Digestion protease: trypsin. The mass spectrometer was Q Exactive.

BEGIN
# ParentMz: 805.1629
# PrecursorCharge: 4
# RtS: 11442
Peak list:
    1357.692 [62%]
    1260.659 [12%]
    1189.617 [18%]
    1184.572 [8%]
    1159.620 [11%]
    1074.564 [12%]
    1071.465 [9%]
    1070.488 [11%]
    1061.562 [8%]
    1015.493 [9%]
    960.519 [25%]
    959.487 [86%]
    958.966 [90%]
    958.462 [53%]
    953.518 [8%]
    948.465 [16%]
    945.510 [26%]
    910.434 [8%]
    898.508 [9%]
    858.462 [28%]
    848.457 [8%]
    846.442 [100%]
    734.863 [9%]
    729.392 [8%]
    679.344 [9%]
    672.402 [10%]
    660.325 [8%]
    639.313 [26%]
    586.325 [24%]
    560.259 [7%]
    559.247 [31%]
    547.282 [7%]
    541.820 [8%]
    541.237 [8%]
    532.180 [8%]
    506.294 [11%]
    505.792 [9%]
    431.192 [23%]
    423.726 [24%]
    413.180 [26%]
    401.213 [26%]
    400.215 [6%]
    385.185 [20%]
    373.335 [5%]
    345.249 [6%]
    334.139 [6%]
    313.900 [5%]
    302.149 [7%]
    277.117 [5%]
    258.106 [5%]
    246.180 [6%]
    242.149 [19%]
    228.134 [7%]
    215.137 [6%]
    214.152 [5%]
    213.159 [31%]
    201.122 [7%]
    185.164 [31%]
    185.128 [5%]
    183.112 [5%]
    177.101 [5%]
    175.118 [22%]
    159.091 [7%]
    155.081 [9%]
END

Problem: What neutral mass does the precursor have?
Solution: The m/z less the proton mass (1.00728), all multiplied by 4, is 3216.622 Da.

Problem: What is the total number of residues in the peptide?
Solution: A total of 29 residues.

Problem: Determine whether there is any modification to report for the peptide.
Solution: No, none to report.

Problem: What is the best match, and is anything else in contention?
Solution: AGLTGFTVSNLQIPGFEQPWEVPYGKPER
Confidence: 0.99

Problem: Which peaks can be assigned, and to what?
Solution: 155.081 -> PG internal | 159.091 -> imm(W) | 175.118 -> y1+ | 183.112 -> TV-H2O internal | 201.122 -> TV internal | 214.152 -> a3+ | 215.137 -> LT internal | 228.134 -> NL internal | 242.149 -> b3+ | 258.106 -> EQ internal | 277.117 -> FE internal | 302.149 -> PGF internal | 334.139 -> GFE internal | 400.215 -> b5+ | 401.213 -> y3+ | 413.180 -> PWE internal | 423.726 -> y7++ | 431.192 -> PGFE internal | 541.237 -> EQPW internal | 547.282 -> b6+ | 559.247 -> PGFEQ internal | 586.325 -> y5+ | 639.313 -> y16+++ | 679.344 -> y11++ | 729.392 -> b8-H2O+ | 734.863 -> y12-NH3++ | 846.442 -> y7+ | 945.510 -> y8+ | 948.465 -> b10+ | 958.462 -> y16++ | 958.966 -> y16++ iso1 | 1061.562 -> b11+ | 1074.564 -> y9+ | 1189.617 -> b12+ | 1357.692 -> y11+
Probably co-isolated: VLAESGLNIIAATSLTDAAQQVVK (3+), giving 213.159 -> b2+ | 246.180 -> y2+ | 345.249 -> y3+ | 672.402 -> y6+ | 858.462 -> y8+ | 1159.620 -> y11+